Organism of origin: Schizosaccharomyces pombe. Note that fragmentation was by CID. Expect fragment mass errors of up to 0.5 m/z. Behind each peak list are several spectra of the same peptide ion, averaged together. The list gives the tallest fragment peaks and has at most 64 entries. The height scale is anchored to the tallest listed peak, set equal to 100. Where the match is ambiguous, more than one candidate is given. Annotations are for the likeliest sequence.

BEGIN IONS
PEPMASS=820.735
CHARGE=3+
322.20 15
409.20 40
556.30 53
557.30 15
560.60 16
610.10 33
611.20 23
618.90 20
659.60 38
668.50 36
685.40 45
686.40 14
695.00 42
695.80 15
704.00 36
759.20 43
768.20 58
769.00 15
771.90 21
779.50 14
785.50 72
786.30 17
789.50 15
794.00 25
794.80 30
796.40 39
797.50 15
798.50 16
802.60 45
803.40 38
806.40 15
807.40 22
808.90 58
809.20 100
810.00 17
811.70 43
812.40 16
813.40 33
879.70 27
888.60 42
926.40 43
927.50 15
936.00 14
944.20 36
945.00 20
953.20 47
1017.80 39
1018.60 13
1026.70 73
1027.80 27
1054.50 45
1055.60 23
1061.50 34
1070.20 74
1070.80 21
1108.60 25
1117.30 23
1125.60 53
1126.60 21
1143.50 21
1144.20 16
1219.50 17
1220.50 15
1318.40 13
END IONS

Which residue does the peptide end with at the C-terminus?
Arginine, R.

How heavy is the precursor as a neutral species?
Neutral mass: 2459.183 Da; formula: (m/z − 1.00728) × 3.

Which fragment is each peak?
322.20 y2, 409.20 y3, 556.30 y4, 557.30 y4+i, 618.90 b11(2+), 659.60 y17(3+) or b12-H2O(2+), 668.50 b12(2+), 685.40 y5, 686.40 y5+i, 695.00 b13-H2O(2+), 704.00 b13(2+), 768.20 b14(2+), 813.40 y6, 888.60 b16(2+), 926.40 y7, 927.50 y7+i, 953.20 b17(2+), 1026.70 b18(2+), 1054.50 y8, 1055.60 y8+i, 1070.20 b19(2+), 1117.30 y19(2+), 1125.60 y9, 1126.60 y9+i, 1143.50 b20(2+), 1219.50 b11-NH3, 1220.50 b11-NH3+i

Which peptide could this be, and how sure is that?
QVQEENNHSVAVAQLQEFSFR
Confidence: secure, 99%

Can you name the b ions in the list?
b11, b12, b13, b14, b16, b17, b18, b19 and b20.